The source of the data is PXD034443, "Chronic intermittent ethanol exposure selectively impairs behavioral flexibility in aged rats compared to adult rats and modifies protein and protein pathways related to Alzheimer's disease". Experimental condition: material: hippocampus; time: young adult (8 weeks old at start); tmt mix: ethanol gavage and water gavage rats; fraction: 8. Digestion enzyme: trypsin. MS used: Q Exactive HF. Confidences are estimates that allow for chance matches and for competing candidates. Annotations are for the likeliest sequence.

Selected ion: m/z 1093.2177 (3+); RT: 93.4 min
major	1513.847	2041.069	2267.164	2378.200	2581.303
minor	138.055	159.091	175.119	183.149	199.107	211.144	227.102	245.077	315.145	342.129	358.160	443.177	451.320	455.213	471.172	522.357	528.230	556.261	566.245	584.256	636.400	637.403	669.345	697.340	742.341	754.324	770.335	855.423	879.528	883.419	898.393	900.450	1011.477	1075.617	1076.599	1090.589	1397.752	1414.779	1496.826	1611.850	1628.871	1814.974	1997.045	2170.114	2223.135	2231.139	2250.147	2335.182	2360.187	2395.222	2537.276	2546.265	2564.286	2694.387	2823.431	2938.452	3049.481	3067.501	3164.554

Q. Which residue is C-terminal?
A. Arginine, symbol R.

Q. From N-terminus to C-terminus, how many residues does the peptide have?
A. 28 amino acid residues.

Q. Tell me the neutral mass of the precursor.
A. 3276.631 Da = 3 × (m/z − 1.00728).

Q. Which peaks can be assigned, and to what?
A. 159.091 is imm(W), 175.119 is y1, 183.149 is a2, 199.107 is int(PE-CO), 211.144 is b2, 227.102 is int(PE), 245.077 is int(ED), 315.145 is int(WQ), 342.129 is int(PED), 358.160 is int(DEI), 443.177 is int(EPES), 455.213 is b4, 471.172 is int(PEDE), 528.230 is int(PESVD), 556.261 is a5, 566.245 is b5-H2O, 584.256 is b5, 669.345 is a6, 697.340 is b6, 770.335 is int(PEDEIW), 855.423 is a7, 883.419 is b7, 1011.477 is b8, 1090.589 is y9, 1397.752 is y12-NH3, 1414.779 is y12, 1496.826 is y13-NH3, 1513.847 is y13, 1611.850 is y14-NH3, 1628.871 is y14, 1814.974 is y16, 2041.069 is y18, 2170.114 is y19, 2250.147 is y20-NH3, 2267.164 is y20, 2378.200 is y21-NH3, 2395.222 is y21, 2564.286 is y22-NH3, 2581.303 is y22, 2694.387 is y23, 2823.431 is y24, 2938.452 is y25, 3049.481 is y26-H2O, 3067.501 is y26, 3164.554 is y27

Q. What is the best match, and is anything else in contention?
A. {"IPEDEIWQPEPESVDVPARPITNTFLER": "99%"}

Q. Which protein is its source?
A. Amine oxidase [flavin-containing] B (Maob, P19643), residues 457 to 484.